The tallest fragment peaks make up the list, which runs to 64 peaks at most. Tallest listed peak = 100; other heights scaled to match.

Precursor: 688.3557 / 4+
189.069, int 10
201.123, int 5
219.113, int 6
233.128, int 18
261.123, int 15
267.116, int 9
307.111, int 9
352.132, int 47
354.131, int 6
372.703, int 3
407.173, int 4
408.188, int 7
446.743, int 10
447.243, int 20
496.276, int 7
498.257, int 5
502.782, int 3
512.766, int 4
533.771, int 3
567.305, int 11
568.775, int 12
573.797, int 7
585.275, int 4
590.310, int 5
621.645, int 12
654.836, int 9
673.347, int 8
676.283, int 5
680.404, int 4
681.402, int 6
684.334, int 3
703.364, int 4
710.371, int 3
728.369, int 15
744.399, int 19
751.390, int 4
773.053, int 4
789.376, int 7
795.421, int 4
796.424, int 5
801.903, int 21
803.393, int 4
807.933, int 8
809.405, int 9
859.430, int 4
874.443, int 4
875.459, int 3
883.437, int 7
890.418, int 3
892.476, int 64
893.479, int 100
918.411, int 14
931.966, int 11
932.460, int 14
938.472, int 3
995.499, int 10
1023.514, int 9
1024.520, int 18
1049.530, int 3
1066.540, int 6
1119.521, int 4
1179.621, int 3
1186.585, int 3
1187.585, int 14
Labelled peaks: 502.782 (y8^2), 567.305 (y9^2 +E), 673.347 (y11^2 +PD), 751.390 (y13^2 +GV), 807.933 (y14^2 +I), 568.775 (b9^2), 703.364 (b12^2 +IGV), 809.405 (b14^2 +PD), 859.430 (b22^3), 1186.585 (y20-18^2), 890.418 (b7-18), 1119.521 (b9-17)
Peptide candidates:
1. FGRFDREIDIGVPDENGRLEIFR (0.90)
Theoretical neutral mass: 2749.3936 Da | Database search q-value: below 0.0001 | Order not fixed by the main ion series: F1-D9, G11-V12, P13-D14, N16-F22
Likely interfering peptide: GMYMPDAITTFK/2 at m/z 687.83, with 189.069 (b2), 352.132 (b3), 496.276 (y4), 795.421 (y7), 892.476 (y8), 1023.514 (y9)

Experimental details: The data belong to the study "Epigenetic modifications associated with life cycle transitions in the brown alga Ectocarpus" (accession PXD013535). The sample material stems from Ectocarpus siliculosus. Experimental condition: strain: Ec32; material: histones from isolated nuclei; extract: acid-extracted histones, SDS-PAGE gel band, protease digest. Protein cleavage by trypsin. Spectra were recorded on Q Exactive HF-X using HCD fragmentation.